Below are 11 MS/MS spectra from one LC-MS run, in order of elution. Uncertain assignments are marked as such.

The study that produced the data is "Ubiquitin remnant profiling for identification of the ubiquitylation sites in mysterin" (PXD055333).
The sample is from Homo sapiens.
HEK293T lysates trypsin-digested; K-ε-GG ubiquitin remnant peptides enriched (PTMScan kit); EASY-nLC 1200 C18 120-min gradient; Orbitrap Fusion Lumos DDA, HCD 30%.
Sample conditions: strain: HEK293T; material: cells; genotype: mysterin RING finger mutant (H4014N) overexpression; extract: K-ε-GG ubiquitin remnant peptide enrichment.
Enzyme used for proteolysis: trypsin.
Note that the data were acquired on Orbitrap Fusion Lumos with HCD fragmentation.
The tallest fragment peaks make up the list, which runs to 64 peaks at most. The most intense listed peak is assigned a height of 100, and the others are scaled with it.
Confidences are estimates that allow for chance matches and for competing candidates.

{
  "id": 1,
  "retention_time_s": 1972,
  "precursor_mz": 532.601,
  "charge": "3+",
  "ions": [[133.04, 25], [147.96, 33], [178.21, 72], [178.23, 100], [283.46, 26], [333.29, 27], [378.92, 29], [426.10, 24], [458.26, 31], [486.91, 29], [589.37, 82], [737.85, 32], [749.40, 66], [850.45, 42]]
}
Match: KTEVC[Carbamidomethyl]QTC[Carbamidomethyl]SK[GG]LK (confidence 75%); alternatively KTEVC[Carbamidomethyl]QTC[Carbamidomethyl]SKLK[GG] (confidence 15%)
Interpreted peaks, taking the likeliest candidate: 589.37 y4; 749.40 y5; 850.45 y6; 458.26 b4; 133.04 imm C(cam)

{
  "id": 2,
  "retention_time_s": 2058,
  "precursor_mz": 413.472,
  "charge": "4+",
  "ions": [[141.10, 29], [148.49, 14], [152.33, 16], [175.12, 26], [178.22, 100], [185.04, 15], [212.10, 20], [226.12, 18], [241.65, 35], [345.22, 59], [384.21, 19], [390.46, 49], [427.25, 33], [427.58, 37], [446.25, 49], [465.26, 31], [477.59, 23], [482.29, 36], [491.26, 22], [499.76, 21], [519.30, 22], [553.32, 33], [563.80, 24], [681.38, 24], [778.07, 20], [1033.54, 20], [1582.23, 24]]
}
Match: EQGGK[GG]DKLQAHGIR (confidence 80%); alternatively EQGGKDK[GG]LQAHGIR (confidence 15%)
Interpreted peaks, taking the likeliest candidate: 345.22 y3; 446.25 y11+++; 427.58 y10+++ 13C; 482.29 y4; 241.65 y4++; 553.32 y5; 427.25 y10+++; 465.26 y12+++; 175.12 y1; 681.38 y6; 519.30 y9++

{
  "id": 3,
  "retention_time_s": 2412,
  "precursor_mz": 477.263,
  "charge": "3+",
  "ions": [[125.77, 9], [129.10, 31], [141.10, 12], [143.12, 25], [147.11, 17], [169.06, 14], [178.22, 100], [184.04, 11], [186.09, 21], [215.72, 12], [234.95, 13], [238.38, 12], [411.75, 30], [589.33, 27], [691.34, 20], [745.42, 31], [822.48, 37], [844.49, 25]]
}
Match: GQTGK[GG]VGVNTNLK (confidence 90%)
Interpreted peaks: 129.10 y1-H2O; 745.42 y7; 589.33 y5; 844.49 y8; 186.09 b2; 147.11 y1; 169.06 b2-NH3

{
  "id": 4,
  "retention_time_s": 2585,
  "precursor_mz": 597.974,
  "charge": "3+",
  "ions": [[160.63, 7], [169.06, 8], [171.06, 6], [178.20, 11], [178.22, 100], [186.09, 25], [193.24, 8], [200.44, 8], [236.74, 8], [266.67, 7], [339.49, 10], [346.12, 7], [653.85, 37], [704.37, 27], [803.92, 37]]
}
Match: GQAQTPDGHADK[GG]ALLR (confidence 60%)
Interpreted peaks: 653.85 y11++; 803.92 y14++; 704.37 y12++; 186.09 b2; 169.06 b2-NH3

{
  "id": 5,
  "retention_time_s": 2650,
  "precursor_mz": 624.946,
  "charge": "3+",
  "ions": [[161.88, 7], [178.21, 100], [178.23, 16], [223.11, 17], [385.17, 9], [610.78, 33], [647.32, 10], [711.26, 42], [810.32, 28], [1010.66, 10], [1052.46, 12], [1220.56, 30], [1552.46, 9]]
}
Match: YSSVSEPAK[GG]VSEC[Carbamidomethyl]C[Carbamidomethyl]R (confidence 90%)
Interpreted peaks: 711.26 y5; 610.78 y9++; 1220.56 y9; 810.32 y6; 223.11 a2; 1052.46 y7; 385.17 internal SEPA

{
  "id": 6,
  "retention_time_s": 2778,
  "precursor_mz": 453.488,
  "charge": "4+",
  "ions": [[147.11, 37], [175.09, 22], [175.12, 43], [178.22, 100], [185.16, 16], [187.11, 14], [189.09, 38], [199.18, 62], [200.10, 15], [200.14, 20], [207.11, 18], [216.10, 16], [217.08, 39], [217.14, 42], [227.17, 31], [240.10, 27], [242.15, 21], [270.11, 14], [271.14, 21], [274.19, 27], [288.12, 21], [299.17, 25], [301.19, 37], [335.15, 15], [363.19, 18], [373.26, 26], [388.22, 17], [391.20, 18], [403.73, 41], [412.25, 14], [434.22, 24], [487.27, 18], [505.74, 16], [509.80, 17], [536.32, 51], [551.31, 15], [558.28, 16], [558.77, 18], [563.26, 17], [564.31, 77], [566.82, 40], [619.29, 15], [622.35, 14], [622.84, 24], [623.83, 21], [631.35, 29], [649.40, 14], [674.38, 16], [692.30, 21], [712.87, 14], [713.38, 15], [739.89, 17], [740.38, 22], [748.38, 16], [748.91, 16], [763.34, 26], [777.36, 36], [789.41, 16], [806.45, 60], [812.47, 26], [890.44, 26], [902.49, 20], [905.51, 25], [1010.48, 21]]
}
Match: VSEAYENLVK[GG]SSSKR (confidence 98%)
Interpreted peaks: 564.31 y5; 806.45 y6; 175.12 y1; 403.73 y6++; 566.82 y9++; 631.35 y10++; 905.51 y7; 622.84 y10-NH3++; 740.38 y12-NH3++ 13C; 288.12 internal SEA; 509.80 y8++; 739.89 y12-NH3++; 789.41 y6-NH3; 713.38 y11++ 13C; 187.11 b2; 622.35 y10-H2O++; 712.87 y11++; 270.11 internal SEA-H2O

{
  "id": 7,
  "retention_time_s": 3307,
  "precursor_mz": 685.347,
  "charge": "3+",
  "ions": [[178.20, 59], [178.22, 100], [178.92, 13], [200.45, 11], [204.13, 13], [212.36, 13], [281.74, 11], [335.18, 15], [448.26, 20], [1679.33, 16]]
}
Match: M[Oxidation]TTTSSVEGK[GG]QNLVIMGK (confidence 60%)
Interpreted peaks: 448.26 y4; 335.18 y3; 204.13 y2

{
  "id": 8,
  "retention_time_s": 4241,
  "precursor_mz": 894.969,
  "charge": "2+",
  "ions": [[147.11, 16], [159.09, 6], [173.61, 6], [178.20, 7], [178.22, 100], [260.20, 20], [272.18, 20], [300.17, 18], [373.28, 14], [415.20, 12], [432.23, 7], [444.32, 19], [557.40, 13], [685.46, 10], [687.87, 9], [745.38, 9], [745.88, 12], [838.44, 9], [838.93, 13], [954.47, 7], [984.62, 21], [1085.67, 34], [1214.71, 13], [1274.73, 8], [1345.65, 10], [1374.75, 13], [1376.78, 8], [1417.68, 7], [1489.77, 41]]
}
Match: LWDC[Carbamidomethyl]ETGK[GG]QLALLK (confidence 99%)
Interpreted peaks: 1489.77 y12; 1085.67 y9; 984.62 y8; 272.18 a2; 260.20 y2; 444.32 y4; 300.17 b2; 147.11 y1; 373.28 y3; 1374.75 y11; 557.40 y5; 1214.71 y10; 838.93 y13++ 13C; 745.88 y12++ 13C; 415.20 b3; 685.46 y6; 687.87 y11++; 838.44 y13++; 745.38 y12++; 159.09 imm W

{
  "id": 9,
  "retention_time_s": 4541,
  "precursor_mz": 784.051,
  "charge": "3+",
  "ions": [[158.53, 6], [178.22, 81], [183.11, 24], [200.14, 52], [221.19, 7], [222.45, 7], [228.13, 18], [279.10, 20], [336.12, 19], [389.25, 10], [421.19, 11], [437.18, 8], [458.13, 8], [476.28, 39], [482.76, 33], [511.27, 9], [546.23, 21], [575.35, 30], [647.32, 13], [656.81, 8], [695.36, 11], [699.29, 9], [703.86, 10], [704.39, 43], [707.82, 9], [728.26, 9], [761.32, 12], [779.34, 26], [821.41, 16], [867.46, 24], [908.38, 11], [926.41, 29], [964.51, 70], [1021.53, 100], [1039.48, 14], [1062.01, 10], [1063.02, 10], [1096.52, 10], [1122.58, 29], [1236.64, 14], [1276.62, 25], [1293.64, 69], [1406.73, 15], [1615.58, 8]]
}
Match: QVYDGFSFIGNTGPYEVSK[GG]K (confidence 99%)
Interpreted peaks: 1021.53 y8; 964.51 y7; 1293.64 y11; 200.14 a2; 704.39 y5; 476.28 y3; 482.76 y7++; 575.35 y4; 1122.58 y9; 926.41 b8-H2O; 779.34 b7-H2O; 1276.62 y11-NH3; 867.46 y6; 546.23 b5-NH3; 279.10 internal YD; 336.12 internal YDG; 228.13 b2; 1406.73 y12; 1236.64 y10; 1039.48 b9-H2O; 647.32 y11++; 695.36 y12-NH3++; 1062.01 y18++; 703.86 y12++; 389.25 y2; 1096.52 b10-H2O; 511.27 y8++

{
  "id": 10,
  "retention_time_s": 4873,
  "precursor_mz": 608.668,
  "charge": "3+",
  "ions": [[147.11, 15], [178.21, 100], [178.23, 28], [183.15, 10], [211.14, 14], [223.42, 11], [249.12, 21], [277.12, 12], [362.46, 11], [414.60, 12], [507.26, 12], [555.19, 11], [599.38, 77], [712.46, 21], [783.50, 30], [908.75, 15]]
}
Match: TGTGK[GG]TFSFAIPLIEK (confidence 90%)
Interpreted peaks: 599.38 y5; 783.50 y7; 712.46 y6; 147.11 y1

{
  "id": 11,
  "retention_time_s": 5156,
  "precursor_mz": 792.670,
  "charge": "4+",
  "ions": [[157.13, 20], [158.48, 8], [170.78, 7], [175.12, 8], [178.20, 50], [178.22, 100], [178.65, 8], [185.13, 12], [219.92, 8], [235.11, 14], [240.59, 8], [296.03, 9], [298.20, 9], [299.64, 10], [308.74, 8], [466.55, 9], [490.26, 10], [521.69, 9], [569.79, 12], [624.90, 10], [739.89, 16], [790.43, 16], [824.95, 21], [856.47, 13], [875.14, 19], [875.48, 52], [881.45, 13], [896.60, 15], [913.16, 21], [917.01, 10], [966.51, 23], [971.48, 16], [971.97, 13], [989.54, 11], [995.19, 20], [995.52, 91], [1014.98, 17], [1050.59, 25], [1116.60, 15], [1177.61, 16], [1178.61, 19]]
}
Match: ALSC[Carbamidomethyl]LGPTHMGPLALGILK[GG]LEHC[Carbamidomethyl]PQALR (confidence 90%)
Interpreted peaks: 875.48 y23+++ 13C; 1050.59 y18++; 824.95 y13++; 995.19 y26+++; 157.13 a2; 875.14 y23+++; 739.89 y11++; 881.45 y7; 185.13 b2; 917.01 y15++; 175.12 y1